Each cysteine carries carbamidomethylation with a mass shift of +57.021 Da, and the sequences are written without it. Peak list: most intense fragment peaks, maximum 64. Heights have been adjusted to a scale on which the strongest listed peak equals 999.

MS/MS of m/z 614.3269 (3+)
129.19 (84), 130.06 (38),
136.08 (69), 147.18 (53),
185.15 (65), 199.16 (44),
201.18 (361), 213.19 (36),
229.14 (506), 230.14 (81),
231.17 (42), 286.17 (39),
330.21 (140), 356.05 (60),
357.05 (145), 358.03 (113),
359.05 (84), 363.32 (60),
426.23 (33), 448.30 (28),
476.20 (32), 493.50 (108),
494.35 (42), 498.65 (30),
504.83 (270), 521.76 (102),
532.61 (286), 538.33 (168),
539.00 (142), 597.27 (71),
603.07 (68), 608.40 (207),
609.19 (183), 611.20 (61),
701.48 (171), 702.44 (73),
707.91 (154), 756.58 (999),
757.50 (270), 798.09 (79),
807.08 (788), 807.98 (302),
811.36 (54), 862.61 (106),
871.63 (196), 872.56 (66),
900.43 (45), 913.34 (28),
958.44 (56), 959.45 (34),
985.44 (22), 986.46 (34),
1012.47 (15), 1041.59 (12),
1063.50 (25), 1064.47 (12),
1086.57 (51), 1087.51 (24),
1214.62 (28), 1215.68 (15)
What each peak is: [(129.19, "y1-H2O"), (147.18, "y1"), (201.18, "a2"), (229.14, "b2"), (330.21, "b3"), (357.05, "y9-H2O+++"), (363.32, "y3"), (476.20, "y4"), (504.83, "y13+++"), (538.33, "y14+++"), (701.48, "y6"), (702.44, "y6 iso1"), (707.91, "y12++"), (756.58, "y13++"), (798.09, "y14-H2O++"), (807.08, "y14++"), (811.36, "y7-H2O"), (862.61, "y15-H2O++"), (871.63, "y15++"), (958.44, "y8"), (959.45, "y8 iso1"), (1012.47, "b9"), (1086.57, "y9"), (1087.51, "y9 iso1"), (1214.62, "y10"), (1215.68, "y10 iso1")]
Possible sequences:
1. VETPSLQKEQPQLSEK, probability 99%
Modifications: none
Calculated mass: 1839.9578 Da
Share of listed intensity explained: 62%

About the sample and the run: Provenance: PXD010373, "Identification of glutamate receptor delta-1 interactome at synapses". The sample material stems from Mus musculus. Recorded for this sample: strain: Swiss; material: brain synaptic membrane fraction; time: postnatal day 15; extract: immunoprecipitation, on-bead tryptic digest. The sample was digested using trypsin. Tandem mass spectra were obtained on Orbitrap Fusion Lumos by means of HCD fragmentation. MS2 resolution: low (0.5 m/z tolerance).